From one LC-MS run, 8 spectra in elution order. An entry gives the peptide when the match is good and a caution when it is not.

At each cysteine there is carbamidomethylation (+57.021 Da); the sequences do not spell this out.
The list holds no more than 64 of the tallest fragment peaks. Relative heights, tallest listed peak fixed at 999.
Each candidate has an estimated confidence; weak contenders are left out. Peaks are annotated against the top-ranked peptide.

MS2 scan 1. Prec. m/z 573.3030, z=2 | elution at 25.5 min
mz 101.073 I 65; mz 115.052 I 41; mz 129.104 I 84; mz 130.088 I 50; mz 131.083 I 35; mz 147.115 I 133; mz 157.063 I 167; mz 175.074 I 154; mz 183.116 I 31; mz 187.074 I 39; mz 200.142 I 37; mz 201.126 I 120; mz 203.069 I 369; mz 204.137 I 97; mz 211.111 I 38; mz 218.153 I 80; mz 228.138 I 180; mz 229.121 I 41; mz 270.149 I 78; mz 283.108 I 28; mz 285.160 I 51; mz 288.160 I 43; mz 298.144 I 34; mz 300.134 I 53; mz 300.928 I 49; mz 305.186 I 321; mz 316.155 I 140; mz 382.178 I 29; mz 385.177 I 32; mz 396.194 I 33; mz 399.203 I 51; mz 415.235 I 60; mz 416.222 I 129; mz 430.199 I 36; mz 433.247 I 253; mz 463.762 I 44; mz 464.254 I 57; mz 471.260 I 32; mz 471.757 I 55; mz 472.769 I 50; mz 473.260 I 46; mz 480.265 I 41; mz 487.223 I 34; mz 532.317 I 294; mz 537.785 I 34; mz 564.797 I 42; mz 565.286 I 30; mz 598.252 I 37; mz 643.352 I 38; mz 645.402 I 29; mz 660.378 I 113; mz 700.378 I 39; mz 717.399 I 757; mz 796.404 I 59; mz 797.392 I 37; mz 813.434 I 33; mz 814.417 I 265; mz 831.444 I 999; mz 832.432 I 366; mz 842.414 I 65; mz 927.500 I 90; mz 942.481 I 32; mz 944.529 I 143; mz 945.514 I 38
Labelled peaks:
y1 +K	147.115
y2 +G	204.137
y6	645.402
y9^2+ +QGE	480.265
y10^2+ +D	537.785
b2 +AD	187.074
y1-H2O	129.104
y1-NH3	130.088
y9-H2O^2+	471.260
y9-NH3^2+	471.757
immonium Q	101.073
Candidate: ADQGEVKVDGK [0.60]

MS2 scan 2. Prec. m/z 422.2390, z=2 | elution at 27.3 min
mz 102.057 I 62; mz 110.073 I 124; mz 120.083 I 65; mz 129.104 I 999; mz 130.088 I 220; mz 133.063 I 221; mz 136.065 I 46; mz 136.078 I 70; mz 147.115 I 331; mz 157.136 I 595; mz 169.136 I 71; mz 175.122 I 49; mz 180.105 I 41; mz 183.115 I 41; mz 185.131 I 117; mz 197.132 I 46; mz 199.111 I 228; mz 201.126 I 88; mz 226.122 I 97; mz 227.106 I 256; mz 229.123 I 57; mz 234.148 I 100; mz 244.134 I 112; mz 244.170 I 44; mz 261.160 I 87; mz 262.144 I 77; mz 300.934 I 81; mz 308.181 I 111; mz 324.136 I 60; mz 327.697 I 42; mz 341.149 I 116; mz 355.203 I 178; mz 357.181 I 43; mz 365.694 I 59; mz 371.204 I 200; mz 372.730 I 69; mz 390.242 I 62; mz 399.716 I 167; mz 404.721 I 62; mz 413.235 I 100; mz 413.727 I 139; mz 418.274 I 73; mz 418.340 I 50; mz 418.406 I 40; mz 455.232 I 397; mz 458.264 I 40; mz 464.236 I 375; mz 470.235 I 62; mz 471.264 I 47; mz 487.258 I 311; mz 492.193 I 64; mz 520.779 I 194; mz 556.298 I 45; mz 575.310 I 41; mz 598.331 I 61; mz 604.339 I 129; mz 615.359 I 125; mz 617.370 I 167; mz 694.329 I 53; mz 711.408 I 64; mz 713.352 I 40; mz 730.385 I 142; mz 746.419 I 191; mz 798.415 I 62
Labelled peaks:
y1 +K	147.115
y2 +D	262.144
y3 +K	390.242
y5 +NL	617.370
y6 +E	746.419
b2 +PE	227.106
b3 +N	341.149
y1-H2O	129.104
y1-NH3	130.088
y2-H2O	244.134
a2	199.111
precursor-H2O^2+	413.235
precursor-NH3^2+	413.727
internal ENL	357.181
internal NLKD	471.264
immonium E	102.057
Candidate: PENLKDK [0.99]

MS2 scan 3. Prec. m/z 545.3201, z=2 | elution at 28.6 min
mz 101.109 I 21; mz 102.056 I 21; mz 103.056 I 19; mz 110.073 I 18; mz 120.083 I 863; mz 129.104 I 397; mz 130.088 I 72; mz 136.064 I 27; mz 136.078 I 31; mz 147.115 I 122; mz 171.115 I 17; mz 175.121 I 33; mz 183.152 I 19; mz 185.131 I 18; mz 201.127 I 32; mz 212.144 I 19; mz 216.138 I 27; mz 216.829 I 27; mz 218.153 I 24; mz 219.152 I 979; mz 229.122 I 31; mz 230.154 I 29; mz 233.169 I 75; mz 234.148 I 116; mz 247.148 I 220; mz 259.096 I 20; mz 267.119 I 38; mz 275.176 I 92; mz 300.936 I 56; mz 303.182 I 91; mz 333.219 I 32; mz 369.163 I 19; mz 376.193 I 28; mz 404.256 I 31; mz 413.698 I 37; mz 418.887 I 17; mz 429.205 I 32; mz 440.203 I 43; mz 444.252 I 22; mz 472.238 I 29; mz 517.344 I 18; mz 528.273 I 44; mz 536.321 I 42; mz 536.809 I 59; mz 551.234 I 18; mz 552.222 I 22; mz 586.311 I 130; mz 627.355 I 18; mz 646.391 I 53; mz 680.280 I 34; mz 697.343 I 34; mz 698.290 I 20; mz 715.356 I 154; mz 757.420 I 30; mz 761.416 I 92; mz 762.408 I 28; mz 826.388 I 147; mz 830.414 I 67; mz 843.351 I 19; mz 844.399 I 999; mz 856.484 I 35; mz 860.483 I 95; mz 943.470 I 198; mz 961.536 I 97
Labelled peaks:
y1 +K	147.115
y2 +S	234.148
y3 +V	333.219
y4 +A	404.256
y5 +I	517.344
y6 +E	646.391
y7 +N[+0.9840]	761.416
y8 +V	860.483
y9 +T	961.536
b2 +KT	230.154
b4 +VN[+0.9840]	444.252
b7 +EIA	757.420
b8 +V	856.484
y1-H2O	129.104
y1-NH3	130.088
y2-H2O	216.138
b2-H2O	212.144
a1	101.109
precursor-NH3^2+	536.809
immonium E	102.056
Candidate: KTVN[+0.9840]EIAVSK [0.90]

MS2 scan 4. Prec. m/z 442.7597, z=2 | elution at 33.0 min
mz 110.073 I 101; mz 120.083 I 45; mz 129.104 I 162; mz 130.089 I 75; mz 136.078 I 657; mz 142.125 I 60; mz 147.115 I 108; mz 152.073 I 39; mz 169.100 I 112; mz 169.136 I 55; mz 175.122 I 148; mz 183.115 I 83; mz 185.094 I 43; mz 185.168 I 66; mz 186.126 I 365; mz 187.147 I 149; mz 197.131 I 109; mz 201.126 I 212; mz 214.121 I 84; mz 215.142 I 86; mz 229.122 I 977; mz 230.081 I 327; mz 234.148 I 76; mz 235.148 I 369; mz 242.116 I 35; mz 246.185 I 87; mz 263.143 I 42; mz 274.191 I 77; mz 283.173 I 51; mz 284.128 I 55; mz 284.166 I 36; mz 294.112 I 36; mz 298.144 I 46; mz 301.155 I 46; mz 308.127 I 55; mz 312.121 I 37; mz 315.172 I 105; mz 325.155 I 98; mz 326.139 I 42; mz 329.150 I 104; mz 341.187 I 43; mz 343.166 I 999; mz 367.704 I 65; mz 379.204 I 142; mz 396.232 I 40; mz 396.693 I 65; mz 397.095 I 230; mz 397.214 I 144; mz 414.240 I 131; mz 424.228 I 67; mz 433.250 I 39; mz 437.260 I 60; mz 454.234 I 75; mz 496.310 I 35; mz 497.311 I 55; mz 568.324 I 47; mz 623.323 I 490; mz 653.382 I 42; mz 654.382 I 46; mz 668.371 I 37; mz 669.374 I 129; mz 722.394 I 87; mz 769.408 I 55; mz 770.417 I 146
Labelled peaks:
y1 +K	147.115
y2 +S	234.148
y3 +Y	397.214
y4 +G	454.234
y5^2+ +I	284.166
y6 +T	668.371
b2 +LT	215.142
y1-H2O	129.104
y1-NH3	130.089
y3-H2O	379.204
b2-H2O	197.131
a2	187.147
internal GYS	308.127
immonium Y	136.078
y6 isotope	669.374
Candidate: LTTIGYSK with an M+2 precursor [0.95]

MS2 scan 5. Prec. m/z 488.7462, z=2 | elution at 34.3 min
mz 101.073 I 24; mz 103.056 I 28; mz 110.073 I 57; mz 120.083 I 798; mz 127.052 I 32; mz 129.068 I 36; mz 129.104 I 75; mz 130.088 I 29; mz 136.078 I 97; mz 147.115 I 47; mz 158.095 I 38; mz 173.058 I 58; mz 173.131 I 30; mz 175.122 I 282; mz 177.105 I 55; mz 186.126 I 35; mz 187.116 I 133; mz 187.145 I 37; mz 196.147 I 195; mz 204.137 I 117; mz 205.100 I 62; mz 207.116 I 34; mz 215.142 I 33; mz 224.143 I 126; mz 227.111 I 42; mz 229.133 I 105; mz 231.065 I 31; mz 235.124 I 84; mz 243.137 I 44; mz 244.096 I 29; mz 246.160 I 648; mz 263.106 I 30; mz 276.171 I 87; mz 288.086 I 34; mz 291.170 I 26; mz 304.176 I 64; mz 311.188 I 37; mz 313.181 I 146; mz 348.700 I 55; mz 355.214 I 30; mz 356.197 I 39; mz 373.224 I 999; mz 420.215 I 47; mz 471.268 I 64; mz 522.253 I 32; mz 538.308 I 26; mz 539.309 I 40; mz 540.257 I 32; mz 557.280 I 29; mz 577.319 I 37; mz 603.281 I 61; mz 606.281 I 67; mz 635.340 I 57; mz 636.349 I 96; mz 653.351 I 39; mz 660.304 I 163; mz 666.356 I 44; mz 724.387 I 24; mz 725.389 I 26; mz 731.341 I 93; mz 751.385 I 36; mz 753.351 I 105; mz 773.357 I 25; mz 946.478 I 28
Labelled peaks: no assignments
Candidate: unidentified

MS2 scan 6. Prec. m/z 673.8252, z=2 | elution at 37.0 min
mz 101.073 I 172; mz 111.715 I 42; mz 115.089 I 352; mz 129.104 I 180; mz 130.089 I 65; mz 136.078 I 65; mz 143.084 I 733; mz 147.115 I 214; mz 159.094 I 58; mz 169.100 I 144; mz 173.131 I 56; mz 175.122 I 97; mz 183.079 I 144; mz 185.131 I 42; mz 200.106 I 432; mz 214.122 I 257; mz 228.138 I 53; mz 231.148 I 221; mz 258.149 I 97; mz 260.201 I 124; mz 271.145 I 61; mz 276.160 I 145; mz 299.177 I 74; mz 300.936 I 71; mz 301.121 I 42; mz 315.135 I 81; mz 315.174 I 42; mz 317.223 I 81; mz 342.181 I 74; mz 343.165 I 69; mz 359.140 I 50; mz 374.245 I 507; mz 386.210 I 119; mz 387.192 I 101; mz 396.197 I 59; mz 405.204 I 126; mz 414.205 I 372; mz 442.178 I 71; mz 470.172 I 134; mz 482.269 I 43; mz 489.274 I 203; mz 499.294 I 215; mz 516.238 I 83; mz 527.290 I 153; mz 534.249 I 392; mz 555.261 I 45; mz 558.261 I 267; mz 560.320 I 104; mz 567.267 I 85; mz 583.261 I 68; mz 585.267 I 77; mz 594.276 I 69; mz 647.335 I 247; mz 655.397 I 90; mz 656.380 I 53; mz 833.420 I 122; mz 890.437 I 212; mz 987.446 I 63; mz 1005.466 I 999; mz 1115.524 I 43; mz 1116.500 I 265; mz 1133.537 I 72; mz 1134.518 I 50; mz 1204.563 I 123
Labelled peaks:
y1 +K	147.115
y2 +E	276.160
y3 +E	405.204
y4 +E	534.249
y5 +I	647.335
y6 +W	833.420
y7 +G	890.437
y8 +N[+0.9840]	1005.466
y9 +Q	1133.537
y9^2+	567.267
y10 +A	1204.563
b2 +AA	143.084
b3 +A	214.122
b4 +Q	342.181
y1-H2O	129.104
y1-NH3	130.089
y2-H2O	258.149
y3-H2O	387.192
y4-H2O	516.238
y9-H2O	1115.524
y9-NH3	1116.500
y9-H2O^2+	558.261
y10-NH3^2+	594.276
a2	115.089
internal AQ	200.106
internal AAQ	271.145
internal QN[+0.9840]G	301.121
internal AQN[+0.9840]	315.135
internal N[+0.9840]GW	359.140
immonium Q	101.073
immonium W	159.094
Candidate: AAAQN[+0.9840]GWIEEEK [0.99]

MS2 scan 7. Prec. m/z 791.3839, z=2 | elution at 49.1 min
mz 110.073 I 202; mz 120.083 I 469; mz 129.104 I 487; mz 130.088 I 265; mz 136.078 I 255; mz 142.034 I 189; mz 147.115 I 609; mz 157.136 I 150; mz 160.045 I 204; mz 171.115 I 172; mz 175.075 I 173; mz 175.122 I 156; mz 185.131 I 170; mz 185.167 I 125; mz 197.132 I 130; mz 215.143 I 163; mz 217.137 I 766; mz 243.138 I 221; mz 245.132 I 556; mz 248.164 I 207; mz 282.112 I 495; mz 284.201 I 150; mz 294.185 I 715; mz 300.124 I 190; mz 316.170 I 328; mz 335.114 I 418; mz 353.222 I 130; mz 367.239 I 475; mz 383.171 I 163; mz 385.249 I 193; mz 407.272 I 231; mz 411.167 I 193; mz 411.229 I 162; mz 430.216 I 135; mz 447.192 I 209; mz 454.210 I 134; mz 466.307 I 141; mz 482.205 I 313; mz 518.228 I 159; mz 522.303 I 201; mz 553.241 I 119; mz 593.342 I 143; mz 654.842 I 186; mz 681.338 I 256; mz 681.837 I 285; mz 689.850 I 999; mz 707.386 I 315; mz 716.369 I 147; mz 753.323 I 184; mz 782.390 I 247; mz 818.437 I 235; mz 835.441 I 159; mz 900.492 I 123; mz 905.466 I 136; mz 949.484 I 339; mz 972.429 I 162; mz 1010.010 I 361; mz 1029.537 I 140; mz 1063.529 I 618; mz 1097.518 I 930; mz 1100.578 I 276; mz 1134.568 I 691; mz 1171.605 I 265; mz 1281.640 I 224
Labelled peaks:
y1 +K	147.115
y2 +F	294.185
y3 +I	407.272
y4 +D	522.303
y5 +A	593.342
y6 +N	707.386
y7 +Q	835.441
y8 +N	949.484
y9 +N	1063.529
y10 +A	1134.568
y11 +F	1281.640
y12^2+ +P	689.850
b3 +DSP	300.124
b4 +F	447.192
b5 +A	518.228
y1-H2O	129.104
y1-NH3	130.088
y12-NH3^2+	681.338
b3-H2O	282.112
a2	175.075
internal PFA	316.170
internal PFAN	430.216
immonium F	120.083
y12-NH3^2+ isotope	681.837
Candidate: DSPFANNQNADIFK with an M+1 precursor [0.99]

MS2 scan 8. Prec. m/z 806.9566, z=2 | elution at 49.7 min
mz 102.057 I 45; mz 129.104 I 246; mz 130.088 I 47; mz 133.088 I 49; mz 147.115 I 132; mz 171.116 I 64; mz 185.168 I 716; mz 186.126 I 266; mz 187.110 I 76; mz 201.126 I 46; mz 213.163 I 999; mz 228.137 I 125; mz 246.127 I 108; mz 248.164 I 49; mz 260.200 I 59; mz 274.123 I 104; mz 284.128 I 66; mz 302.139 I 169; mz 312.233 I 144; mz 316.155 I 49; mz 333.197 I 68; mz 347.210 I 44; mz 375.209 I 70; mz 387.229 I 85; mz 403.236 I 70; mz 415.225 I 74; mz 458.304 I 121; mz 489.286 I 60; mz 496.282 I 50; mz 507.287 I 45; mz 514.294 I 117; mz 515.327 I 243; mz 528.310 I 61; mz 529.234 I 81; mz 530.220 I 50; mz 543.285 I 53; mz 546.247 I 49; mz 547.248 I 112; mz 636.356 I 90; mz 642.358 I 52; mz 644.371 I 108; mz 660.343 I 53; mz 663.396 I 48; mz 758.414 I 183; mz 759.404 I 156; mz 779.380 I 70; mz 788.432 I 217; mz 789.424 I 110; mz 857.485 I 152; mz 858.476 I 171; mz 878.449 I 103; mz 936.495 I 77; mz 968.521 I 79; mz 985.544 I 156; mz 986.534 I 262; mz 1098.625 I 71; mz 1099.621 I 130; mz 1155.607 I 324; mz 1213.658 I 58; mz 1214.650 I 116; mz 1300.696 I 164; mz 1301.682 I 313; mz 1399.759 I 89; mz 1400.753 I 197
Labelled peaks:
y1 +K	147.115
y2 +L	260.200
y4 +PT	458.304
y5 +G	515.327
y6 +E	644.371
y7 +N	758.414
y8 +V	857.485
y9 +Q[+0.9840]	986.534
y10 +I	1099.621
y11 +D	1214.650
y12 +S	1301.682
y13 +V	1400.753
b2 +LV	213.163
b3 +V	312.233
b5 +SD	514.294
b11	1155.607
y1-H2O	129.104
y1-NH3	130.088
y9-H2O	968.521
b5-H2O	496.282
a2	185.168
internal VS	187.110
internal EGP	284.128
internal VSD	302.139
internal SDI	316.155
internal VSDI	415.225
immonium E	102.057
Candidate: LVVSDIQ[+0.9840]VNEGPTLK [0.50]; LVVSDIQVN[+0.9840]EGPTLK [0.30]; LVVSDIQVNEGPTLK with an M+1 precursor [0.15]

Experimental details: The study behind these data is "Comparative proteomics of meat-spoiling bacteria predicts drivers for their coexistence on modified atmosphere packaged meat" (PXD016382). The proteins were cleaved with trypsin. Tandem mass spectra were obtained on Q Exactive HF-X by means of HCD fragmentation.